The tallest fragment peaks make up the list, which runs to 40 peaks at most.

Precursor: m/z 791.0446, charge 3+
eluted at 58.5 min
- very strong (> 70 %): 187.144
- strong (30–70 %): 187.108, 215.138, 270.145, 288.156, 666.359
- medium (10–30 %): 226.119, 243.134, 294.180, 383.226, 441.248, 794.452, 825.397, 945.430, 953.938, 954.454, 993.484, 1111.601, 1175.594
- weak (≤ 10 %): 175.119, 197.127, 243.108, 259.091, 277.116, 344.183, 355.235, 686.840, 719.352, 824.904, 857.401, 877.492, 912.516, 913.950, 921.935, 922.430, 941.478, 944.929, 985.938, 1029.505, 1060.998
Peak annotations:
y(2) +FK: 294.180
y(3) +F: 441.248
y(5) +PQ: 666.359
y(6) +K: 794.452
y(9) +PHM(+15.99): 1175.594
y(15)^2: 985.938
b(2) +SV: 187.108
b(3) +T: 288.156
y(7)-CH4SO: 877.492
y(9)-CH4SO: 1111.601
y(15)-CH4SO^2: 953.938
b(3)-H2O: 270.145
b(4)-H2O: 383.226
int TL-CO: 187.144
int TL-H2O: 197.127
int TL: 215.138
int PQ: 226.119
int LE: 243.134
int EE: 259.091
int EF: 277.116
int TLE: 344.183
Ranked matches:
- SVTLEEFENM(+15.99)PHM(+15.99)KPQFFK: 99%
Modified residues: oxidation on M10 and oxidation on M13 | Molecular formula: C107H159N25O32S2 | Theoretical neutral mass: 2370.1024 Da | Precursor error: +4.0 ppm | Share of listed intensity explained: 78% | Bond coverage: 8 of 18 | Species: Dreissena polymorpha

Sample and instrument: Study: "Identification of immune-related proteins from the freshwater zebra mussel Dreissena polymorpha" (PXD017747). The sample is from Dreissena polymorpha. Enzymatic digestion was performed using trypsin. Recorded on Q Exactive HF.